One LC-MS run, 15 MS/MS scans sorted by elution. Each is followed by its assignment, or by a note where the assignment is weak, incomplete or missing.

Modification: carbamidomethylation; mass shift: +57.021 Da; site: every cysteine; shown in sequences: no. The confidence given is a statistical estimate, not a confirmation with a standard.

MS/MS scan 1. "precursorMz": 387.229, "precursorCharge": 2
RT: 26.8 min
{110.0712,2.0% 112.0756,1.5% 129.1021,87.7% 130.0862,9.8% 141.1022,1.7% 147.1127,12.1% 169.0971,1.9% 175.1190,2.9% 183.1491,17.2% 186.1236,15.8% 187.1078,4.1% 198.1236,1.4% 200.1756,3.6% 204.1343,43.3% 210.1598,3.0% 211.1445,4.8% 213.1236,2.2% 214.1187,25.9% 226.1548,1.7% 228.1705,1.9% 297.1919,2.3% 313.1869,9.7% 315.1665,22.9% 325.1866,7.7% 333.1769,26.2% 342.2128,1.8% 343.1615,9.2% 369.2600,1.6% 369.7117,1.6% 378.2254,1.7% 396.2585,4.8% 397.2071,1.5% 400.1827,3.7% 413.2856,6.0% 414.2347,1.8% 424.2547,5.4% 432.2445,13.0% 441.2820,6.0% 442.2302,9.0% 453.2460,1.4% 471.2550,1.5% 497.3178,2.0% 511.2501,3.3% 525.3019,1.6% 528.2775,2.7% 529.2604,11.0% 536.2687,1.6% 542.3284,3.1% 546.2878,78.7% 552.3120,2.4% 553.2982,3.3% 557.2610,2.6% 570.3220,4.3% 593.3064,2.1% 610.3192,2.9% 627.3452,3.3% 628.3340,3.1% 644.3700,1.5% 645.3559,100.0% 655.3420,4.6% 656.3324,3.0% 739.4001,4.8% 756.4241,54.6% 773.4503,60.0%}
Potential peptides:
1) KVNVEGK | 0.99
Calculated mass: 772.4443 Da
Assignments:
645.3559,y6
129.1021,y1-18
546.2878,y5
773.4503,prec
204.1343,y2
333.1769,y3
214.1187,internal-VN
315.1665,y3-18
186.1236,y2-18
432.2445,y4
147.1127,y1
529.2604,y5-17
130.0862,y1-17
313.1869,internal-VNV
343.1615,internal-NVE
442.2302,internal-VNVE
325.1866,b3-17
441.2820,b4
413.2856,a4
424.2547,b4-17
211.1445,b2-17
570.3220,b5
187.1078,y2-17
400.1827,internal-NVEG
200.1756,a2
553.2982,b5-17
627.3452,b6
542.3284,a5
628.3340,y6-17
210.1598,b2-18
610.3192,b6-17
528.2775,y5-18
552.3120,b5-18
228.1705,b2
414.2347,y4-18
342.2128,b3
378.2254,prec-18^2

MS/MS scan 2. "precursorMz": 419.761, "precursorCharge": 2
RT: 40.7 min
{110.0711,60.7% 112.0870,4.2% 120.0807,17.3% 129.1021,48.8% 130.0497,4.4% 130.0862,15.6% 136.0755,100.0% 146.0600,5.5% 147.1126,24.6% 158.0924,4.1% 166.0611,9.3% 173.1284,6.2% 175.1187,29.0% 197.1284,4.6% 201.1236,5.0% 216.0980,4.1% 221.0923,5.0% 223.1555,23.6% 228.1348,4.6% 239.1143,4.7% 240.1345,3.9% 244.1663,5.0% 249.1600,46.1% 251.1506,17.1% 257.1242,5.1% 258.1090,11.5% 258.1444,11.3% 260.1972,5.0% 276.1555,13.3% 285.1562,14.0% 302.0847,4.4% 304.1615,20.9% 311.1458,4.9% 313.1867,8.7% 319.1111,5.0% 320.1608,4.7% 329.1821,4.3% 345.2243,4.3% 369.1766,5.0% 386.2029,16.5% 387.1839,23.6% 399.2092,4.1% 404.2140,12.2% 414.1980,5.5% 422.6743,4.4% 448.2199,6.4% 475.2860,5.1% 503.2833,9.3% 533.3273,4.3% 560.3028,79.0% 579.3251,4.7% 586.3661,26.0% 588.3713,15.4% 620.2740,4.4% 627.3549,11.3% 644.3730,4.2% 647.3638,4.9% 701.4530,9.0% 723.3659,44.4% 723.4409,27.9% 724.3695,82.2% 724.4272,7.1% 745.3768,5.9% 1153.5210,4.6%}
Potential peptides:
1) HIISQLK | 0.98
Calculated mass: 837.5072 Da
Assignments:
110.0711,imm H
129.1021,y1-18
147.1126,y1
223.1555,a2
251.1506,b2
130.0862,y1-17
588.3713,y5
701.4530,y6
475.2860,y4
260.1972,y2
579.3251,b5

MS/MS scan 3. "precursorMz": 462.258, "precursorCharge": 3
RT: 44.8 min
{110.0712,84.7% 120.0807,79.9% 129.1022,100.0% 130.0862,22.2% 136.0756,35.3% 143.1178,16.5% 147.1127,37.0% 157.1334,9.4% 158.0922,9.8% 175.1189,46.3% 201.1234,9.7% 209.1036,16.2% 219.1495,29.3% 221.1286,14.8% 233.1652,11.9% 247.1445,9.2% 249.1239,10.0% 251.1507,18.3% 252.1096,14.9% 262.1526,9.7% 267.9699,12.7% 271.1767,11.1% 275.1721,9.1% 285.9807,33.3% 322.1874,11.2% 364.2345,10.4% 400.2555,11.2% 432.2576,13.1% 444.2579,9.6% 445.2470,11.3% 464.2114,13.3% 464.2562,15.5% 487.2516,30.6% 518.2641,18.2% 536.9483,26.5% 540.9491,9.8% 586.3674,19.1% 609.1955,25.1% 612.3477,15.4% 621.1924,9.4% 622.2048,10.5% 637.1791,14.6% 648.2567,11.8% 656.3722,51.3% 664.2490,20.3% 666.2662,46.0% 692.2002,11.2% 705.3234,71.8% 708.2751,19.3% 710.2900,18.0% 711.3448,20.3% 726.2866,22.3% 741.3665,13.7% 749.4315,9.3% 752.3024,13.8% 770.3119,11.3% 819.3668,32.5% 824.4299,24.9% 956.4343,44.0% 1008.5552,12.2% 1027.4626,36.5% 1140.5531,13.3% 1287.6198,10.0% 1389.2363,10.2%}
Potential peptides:
1) KTFAIISHPDAGK | 0.99
Calculated mass: 1383.7510 Da
Assignments:
129.1022,y1-18
110.0712,imm H
120.0807,imm F
147.1127,y1
487.2516,y5
824.4299,y8
130.0862,y1-17
711.3448,y7
1008.5552,y10
275.1721,y3
Likely interfering peptide: VFIAHNPESNMK (3+), giving b2 247.1445, y6 705.3234, y7 819.3668, y8 956.4343, y9 1027.4626, y10 1140.5531, y11 1287.6198

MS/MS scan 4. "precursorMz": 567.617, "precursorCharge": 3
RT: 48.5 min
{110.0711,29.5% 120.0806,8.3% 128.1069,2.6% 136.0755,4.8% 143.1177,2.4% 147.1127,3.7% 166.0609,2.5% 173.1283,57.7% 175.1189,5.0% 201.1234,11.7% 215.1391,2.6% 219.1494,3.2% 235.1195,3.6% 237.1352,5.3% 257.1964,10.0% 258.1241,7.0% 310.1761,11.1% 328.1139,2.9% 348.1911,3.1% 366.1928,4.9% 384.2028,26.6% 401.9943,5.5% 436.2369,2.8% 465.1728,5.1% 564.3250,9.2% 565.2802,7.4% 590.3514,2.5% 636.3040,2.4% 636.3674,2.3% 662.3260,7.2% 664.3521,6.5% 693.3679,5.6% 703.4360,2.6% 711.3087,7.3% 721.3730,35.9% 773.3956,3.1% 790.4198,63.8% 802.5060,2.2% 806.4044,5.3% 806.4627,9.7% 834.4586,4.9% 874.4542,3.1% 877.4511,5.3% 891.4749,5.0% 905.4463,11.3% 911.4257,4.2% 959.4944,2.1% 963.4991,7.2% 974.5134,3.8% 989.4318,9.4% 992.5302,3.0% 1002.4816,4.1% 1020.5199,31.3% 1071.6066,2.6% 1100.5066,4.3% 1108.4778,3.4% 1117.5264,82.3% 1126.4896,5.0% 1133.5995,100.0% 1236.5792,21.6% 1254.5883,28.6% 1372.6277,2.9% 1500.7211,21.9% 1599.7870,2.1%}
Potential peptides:
1) TVFVHPDDPENFRK | 0.99
Calculated mass: 1699.8318 Da
Assignments:
1117.5264,y9
790.4198,y6
173.1283,a2
110.0711,imm H
1254.5883,y10
384.2028,internal-FVH
1500.7211,y12
1236.5792,y10-18
201.1234,b2
905.4463,y7
564.3250,y4
120.0806,imm F
693.3679,y5
237.1352,internal-VH
465.1728,internal-HPDD
1100.5066,y9-17
911.4257,b8
147.1127,y1
235.1195,internal-HP
773.3956,y6-17
348.1911,b3
328.1139,internal-PDD
1599.7870,y13

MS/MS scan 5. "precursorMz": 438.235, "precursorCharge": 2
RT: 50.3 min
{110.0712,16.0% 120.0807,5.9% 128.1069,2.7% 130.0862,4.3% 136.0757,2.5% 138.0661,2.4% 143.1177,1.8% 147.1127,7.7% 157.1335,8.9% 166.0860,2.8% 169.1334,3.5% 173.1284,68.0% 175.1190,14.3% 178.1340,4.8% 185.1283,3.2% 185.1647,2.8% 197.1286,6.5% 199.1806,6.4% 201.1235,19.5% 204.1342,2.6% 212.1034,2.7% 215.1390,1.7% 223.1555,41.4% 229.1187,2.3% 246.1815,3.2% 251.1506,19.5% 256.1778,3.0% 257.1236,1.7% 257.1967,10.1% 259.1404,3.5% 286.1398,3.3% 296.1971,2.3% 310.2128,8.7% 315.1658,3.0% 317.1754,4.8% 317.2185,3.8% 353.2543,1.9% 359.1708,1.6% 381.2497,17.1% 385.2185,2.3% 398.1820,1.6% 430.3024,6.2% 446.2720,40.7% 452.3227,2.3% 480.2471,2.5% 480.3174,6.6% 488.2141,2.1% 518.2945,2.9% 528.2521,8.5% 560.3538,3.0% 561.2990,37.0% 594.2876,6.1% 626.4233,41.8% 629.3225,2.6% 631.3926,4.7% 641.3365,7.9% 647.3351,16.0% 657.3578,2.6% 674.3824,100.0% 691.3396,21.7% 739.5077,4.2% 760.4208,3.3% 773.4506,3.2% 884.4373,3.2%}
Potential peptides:
1) ALPNFEGK | 0.90
Calculated mass: 874.4549 Da
Assignments:
691.3396,y6
157.1335,a2
147.1127,y1
594.2876,y5
120.0807,imm F
130.0862,y1-17
185.1283,b2
315.1658,y3-18
204.1342,y2
480.2471,y4
Likely interfering peptide: HIPVLAVK (2+), giving y2 246.1815, b2 251.1506, y3 317.2185, y4 430.3024, b5 560.3538, y6 626.4233, b6 631.3926, y7 739.5077

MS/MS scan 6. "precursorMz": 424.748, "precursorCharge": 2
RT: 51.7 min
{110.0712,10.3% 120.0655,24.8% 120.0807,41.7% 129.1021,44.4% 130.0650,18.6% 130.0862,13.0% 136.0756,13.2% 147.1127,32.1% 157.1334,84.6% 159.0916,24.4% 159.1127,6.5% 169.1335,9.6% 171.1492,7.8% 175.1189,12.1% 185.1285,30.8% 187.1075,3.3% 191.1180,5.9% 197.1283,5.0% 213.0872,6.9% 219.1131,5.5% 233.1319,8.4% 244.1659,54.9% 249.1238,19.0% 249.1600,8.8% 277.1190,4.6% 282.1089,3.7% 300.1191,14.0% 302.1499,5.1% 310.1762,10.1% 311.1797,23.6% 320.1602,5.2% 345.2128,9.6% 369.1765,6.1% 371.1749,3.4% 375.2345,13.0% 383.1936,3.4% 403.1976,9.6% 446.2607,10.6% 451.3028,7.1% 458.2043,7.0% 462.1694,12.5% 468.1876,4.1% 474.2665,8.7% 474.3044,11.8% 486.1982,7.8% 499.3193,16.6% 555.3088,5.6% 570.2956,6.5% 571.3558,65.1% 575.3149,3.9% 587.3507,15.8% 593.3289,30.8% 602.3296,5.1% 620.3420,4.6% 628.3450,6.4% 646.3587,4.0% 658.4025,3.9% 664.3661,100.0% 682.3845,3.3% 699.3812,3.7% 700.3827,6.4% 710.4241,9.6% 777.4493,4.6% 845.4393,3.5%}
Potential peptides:
1) ALAFTTPK | 0.99
Calculated mass: 847.4804 Da
Assignments:
664.3661,y6
157.1334,a2
244.1659,y2
129.1021,y1-18
120.0807,imm F
147.1127,y1
185.1285,b2
593.3289,y5
249.1238,internal-FT
130.0862,y1-17
446.2607,y4
345.2128,y3
191.1180,internal-AF-28
219.1131,internal-AF
320.1602,internal-AFT
302.1499,internal-AFT-18
777.4493,y7
646.3587,y6-18
575.3149,y5-18

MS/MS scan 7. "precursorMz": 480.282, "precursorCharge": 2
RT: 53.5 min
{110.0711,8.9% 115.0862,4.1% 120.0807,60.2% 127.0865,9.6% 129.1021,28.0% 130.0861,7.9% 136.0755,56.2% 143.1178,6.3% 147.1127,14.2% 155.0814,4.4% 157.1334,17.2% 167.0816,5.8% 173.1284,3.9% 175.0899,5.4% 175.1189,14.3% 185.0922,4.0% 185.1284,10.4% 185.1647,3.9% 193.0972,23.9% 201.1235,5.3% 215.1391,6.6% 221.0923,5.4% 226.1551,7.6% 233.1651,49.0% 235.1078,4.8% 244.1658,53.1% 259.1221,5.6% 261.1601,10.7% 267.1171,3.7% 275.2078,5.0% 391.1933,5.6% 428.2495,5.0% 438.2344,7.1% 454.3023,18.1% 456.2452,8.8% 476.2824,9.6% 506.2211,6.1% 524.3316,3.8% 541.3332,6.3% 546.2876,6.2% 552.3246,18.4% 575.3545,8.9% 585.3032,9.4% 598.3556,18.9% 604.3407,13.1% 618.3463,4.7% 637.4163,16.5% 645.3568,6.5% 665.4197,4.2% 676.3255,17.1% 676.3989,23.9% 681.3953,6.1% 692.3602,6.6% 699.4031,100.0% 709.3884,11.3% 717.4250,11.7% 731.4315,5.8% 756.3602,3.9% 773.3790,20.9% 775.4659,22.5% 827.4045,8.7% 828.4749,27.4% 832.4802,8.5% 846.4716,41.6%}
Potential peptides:
1) IFTGSPLPK | 0.99
Calculated mass: 958.5488 Da
Assignments:
699.4031,y7
120.0807,imm F
244.1658,y2
233.1651,a2
846.4716,y8
129.1021,y1-18
598.3556,y6
454.3023,y4
147.1127,y1
261.1601,b2
585.3032,b6-18
130.0861,y1-17
226.1551,y2-18
541.3332,y5
681.3953,y7-18
167.0816,internal-SP-18
185.0922,internal-SP
Likely interfering peptide: ALRPNIPGIDSER (3+), giving y1 175.1189, b2 185.1284, y3 391.1933, y4 506.2211, b5 552.3246, y6 676.3255, y7 773.3790

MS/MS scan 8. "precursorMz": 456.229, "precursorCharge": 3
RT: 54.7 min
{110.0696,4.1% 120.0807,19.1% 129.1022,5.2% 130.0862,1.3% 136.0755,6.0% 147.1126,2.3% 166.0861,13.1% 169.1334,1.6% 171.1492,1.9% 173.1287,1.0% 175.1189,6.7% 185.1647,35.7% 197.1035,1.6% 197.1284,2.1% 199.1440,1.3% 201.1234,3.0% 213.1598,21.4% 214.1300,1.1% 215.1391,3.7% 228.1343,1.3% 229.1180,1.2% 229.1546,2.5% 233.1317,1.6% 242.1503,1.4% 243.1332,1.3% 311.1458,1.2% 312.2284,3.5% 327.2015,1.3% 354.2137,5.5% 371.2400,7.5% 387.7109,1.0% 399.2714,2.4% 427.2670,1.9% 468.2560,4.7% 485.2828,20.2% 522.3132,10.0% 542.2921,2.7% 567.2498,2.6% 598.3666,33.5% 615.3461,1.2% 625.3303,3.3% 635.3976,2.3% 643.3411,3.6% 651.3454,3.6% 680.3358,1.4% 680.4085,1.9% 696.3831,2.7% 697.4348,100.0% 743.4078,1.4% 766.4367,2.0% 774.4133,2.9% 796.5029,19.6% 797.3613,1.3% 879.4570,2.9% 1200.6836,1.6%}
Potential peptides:
1) VEGADEMIPHIR | 0.90
Calculated mass: 1365.6711 Da
Assignments:
522.3132,y4
175.1189,y1
110.0696,imm H
201.1234,a2
635.3976,y5
766.4367,y6
229.1180,b2

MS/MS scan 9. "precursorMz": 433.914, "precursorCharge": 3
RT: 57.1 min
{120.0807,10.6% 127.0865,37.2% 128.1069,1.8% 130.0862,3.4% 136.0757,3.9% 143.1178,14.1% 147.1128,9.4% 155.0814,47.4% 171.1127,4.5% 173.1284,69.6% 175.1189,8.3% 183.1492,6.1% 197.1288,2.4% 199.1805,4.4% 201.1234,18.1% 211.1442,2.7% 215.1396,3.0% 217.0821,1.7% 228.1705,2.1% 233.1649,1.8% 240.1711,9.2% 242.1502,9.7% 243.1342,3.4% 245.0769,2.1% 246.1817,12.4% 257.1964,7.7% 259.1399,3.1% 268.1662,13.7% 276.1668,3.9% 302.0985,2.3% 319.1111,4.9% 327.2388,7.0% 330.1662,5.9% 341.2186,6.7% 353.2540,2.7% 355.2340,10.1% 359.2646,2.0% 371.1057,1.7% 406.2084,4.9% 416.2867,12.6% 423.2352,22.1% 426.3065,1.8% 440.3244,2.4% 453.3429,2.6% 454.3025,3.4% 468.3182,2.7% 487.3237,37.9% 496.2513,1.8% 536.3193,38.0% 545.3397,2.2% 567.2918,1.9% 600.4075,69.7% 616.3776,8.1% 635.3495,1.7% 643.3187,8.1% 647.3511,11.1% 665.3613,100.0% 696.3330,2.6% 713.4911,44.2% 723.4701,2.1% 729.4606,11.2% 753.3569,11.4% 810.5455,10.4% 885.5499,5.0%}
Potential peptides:
1) GLDEGVLAEIKR | 0.80
Assignments:
143.1178,a2
729.4606,y6
175.1189,y1
616.3776,y5
885.5499,y8
171.1127,b2
545.3397,y4
Likely interfering peptide: GPIIAGIVK (2+), giving y1 147.1128, b2 155.0814, y2 246.1817, b3 268.1662, y3 359.2646, y4 416.2867, y5 487.3237, y6 600.4075, y7 713.4911, y8 810.5455

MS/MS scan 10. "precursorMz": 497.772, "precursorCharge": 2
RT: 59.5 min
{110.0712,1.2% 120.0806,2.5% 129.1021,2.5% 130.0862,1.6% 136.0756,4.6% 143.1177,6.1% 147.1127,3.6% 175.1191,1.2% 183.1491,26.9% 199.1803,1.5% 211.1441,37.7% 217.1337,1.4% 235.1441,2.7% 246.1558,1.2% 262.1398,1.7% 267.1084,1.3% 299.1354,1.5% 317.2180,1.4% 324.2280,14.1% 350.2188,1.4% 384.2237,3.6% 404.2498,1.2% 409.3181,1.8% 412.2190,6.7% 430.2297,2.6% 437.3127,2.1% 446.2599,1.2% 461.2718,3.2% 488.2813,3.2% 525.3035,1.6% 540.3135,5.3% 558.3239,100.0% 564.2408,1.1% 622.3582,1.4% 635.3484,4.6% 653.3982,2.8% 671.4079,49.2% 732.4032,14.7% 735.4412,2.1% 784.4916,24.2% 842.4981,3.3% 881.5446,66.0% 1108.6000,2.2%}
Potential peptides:
1) VYPFLEAR | 0.90
Calculated mass: 993.5284 Da
Assignments:
732.4032,y6
136.0756,imm Y
635.3484,y5
488.2813,y4
235.1441,a2
120.0806,imm F
246.1558,y2
175.1191,y1

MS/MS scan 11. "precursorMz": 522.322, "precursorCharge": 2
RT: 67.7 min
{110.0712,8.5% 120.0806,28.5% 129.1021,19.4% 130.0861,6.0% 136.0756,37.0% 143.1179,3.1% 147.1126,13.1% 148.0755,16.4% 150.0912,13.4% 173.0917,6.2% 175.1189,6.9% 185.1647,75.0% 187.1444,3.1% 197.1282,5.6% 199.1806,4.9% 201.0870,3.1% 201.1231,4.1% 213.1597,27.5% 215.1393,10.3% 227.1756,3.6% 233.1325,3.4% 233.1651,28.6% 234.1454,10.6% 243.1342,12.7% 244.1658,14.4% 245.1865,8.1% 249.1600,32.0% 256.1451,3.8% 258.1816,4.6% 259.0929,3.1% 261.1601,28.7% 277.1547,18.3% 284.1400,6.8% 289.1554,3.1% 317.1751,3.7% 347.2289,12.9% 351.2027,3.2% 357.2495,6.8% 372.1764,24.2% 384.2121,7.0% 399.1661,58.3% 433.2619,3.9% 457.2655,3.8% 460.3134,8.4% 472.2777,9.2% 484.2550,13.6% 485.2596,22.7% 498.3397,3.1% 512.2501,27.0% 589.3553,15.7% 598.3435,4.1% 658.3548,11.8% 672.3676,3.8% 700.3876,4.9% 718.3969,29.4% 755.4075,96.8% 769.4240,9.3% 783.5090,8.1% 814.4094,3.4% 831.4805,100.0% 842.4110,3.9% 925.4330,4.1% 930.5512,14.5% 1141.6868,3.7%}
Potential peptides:
1) LVLEELLSK | 0.99
Calculated mass: 1042.6274 Da
Assignments:
831.4805,y7
185.1647,a2
718.3969,y6
213.1597,b2
372.1764,internal-LEE
485.2596,internal-LEEL
129.1021,y1-18
589.3553,y5
930.5512,y8
147.1126,y1
347.2289,y3
234.1454,y2
460.3134,y4
130.0861,y1-17
700.3876,y6-18
457.2655,y8-17^2

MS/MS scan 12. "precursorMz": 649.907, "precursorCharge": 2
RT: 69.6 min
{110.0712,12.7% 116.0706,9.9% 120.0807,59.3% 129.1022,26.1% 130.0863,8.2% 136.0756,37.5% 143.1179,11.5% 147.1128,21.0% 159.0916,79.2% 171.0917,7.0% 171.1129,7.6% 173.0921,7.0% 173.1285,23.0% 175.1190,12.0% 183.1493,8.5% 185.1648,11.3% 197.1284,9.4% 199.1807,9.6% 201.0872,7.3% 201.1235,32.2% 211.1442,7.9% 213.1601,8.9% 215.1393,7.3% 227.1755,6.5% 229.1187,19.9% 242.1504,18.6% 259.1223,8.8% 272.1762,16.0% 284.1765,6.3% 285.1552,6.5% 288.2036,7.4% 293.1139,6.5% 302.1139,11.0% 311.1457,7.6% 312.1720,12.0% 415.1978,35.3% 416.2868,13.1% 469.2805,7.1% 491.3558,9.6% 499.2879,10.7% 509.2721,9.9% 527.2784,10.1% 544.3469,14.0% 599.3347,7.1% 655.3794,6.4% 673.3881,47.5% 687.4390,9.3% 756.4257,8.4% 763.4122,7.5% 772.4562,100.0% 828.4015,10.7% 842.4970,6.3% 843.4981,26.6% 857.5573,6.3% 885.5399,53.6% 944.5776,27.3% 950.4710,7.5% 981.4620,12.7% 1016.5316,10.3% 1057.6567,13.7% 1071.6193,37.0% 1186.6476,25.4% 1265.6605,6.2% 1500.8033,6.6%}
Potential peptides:
1) AAVLSGLGIALVSK | 0.90
Calculated mass: 1297.7969 Da
Assignments:
944.5776,y10
129.1022,y1-18
147.1128,y1
242.1504,b3
1057.6567,y11
499.2879,b6
687.4390,y7
130.0863,y1-17
Likely interfering peptide: IDWLVEQGIVK (2+), giving b2 229.1187, b3 415.1978, y4 416.2868, y5 544.3469, y6 673.3881, y7 772.4562, y8 885.5399, y9 1071.6193, y10 1186.6476

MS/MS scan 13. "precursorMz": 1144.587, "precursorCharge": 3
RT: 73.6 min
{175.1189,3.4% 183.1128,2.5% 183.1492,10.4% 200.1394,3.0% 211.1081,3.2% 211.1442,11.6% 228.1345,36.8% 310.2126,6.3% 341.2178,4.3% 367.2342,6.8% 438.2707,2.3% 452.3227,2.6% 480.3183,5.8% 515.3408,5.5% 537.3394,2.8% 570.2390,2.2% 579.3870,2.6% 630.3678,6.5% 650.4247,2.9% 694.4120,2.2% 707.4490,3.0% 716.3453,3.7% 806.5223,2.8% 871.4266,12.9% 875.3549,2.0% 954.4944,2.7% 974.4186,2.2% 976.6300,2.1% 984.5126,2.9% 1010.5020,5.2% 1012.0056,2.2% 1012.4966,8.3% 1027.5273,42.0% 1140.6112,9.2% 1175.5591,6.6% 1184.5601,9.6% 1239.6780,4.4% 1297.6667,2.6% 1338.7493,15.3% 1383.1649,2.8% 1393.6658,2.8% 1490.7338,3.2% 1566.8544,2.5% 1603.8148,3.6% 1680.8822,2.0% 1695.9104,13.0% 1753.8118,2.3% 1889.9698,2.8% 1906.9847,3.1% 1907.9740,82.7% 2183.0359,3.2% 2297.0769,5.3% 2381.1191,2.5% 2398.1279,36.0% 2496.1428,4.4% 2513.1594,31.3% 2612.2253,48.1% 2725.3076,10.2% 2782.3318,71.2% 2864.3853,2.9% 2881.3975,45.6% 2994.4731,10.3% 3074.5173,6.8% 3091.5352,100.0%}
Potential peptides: no confident match

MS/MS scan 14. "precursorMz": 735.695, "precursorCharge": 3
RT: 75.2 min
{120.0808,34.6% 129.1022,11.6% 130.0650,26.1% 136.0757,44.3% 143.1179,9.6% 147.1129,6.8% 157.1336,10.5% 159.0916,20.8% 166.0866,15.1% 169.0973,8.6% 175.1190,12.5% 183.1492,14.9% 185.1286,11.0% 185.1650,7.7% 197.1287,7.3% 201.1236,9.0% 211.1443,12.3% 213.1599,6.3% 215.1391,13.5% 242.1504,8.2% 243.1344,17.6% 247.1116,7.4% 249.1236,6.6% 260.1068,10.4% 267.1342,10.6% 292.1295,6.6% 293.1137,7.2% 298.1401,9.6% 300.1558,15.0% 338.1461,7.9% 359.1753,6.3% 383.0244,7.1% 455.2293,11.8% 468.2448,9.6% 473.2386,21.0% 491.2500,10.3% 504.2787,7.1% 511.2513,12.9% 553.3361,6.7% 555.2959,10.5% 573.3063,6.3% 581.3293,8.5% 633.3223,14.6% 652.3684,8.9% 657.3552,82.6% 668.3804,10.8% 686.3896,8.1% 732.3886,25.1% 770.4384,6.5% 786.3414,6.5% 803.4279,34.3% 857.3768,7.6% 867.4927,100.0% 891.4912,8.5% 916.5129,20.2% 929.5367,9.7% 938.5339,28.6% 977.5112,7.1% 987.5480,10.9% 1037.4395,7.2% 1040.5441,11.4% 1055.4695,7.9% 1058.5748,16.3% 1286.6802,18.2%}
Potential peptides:
1) YGGVEADYLSYAIAVEELSR | 0.90
Calculated mass: 2204.0637 Da
Assignments:
136.0757,imm Y
803.4279,y7
732.3886,y6
916.5129,y8
300.1558,internal-VEA
633.3223,y5
175.1190,y1
987.5480,y9
260.1068,b3-18
1055.4695,b10
504.2787,y4
359.1753,b4-18

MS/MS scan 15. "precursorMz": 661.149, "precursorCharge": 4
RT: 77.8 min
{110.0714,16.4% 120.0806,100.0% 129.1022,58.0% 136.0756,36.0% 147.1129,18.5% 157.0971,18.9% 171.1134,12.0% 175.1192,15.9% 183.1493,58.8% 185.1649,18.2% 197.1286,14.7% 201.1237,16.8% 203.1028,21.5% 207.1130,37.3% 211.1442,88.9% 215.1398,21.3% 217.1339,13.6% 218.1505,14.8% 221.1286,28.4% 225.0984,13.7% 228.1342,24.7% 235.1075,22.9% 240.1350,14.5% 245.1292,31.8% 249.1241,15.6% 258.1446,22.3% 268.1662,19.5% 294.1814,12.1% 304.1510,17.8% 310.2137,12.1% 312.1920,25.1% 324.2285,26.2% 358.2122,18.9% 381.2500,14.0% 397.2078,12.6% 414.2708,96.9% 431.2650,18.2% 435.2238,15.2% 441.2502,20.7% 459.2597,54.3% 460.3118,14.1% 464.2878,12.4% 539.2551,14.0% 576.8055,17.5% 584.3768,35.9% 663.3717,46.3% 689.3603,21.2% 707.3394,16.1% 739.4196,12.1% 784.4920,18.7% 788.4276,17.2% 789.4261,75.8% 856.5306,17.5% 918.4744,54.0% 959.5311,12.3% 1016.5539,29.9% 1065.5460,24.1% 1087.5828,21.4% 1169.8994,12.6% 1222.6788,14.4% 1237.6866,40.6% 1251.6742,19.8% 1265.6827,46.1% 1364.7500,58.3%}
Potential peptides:
1) HSTGGVGDKISLIVIPLVASLGIPVAK | 0.90
Calculated mass: 2640.5578 Da
Assignments:
414.2708,y4
1364.7500,b14
129.1022,y1-18
1265.6827,b13
1237.6866,a13
584.3768,y6
324.2285,internal-IPL
258.1446,internal-VAS
268.1662,internal-GIP
784.4920,y8
147.1129,y1
576.8055,b12^2
201.1237,y2-17
110.0714,imm H
218.1505,y2
240.1350,internal-VAS-18
381.2500,internal-PLVA
539.2551,b6
225.0984,b2
739.4196,b15^2
310.2137,internal-VIP

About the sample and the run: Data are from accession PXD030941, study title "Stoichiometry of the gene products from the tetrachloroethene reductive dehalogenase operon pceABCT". Digestion enzyme: trypsin. MS instrument: Orbitrap Exploris 480.